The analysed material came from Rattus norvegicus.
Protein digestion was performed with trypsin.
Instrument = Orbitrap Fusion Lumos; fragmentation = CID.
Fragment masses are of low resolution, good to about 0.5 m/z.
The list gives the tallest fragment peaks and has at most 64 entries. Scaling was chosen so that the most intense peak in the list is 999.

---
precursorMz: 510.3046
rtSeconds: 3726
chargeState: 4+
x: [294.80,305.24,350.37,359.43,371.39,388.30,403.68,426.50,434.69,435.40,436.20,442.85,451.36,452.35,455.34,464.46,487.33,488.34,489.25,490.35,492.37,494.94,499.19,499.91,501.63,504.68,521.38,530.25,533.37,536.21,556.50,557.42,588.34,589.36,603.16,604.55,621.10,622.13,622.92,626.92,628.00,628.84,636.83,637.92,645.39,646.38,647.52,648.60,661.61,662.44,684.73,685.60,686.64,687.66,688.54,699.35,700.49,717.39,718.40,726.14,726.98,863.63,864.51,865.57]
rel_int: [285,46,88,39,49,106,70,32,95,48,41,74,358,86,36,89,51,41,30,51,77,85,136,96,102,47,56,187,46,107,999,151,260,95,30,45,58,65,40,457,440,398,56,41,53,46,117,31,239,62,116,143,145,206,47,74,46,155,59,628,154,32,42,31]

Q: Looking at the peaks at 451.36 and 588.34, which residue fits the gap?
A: Subtraction gives 136.98, which matches the residue mass of histidine (H) (137.06).

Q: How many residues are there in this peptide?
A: 9 residues long.

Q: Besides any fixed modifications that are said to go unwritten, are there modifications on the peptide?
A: Yes, modified as follows: a TMTpro tag on the N-terminus, a TMTpro tag on K2 and a TMTpro tag on K9.

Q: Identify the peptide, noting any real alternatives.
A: (+304.21)-MK(+304.21)ENPLEHK(+304.21)
Match confidence: very strong, 99%

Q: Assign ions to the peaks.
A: b4++ = 556.50, b7++ = 726.14, y1 = 451.36, y2++ = 294.80, y2 = 588.34, b6++ = 661.61, b8+++ = 530.25, y3 = 717.39, b3++ = 499.19, y2 isotope = 589.36, b2++ = 434.69, y5++ = 464.46, y1 isotope = 452.35, y3-H2O = 699.35, y3 isotope = 718.40, y6++ = 521.38

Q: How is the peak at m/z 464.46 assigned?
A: The ion observed at m/z 464.46 is y5++. It represents the last 5 residues (PLEHK), charge 2+.

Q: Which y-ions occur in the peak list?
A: y1, y2, y3, y5 and y6.

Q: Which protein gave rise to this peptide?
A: Rho GTPase-activating protein 26 (Arhgap26, A0A8I6APL5), residues 253 to 261.

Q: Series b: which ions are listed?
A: b2, b3, b4, b6, b7 and b8.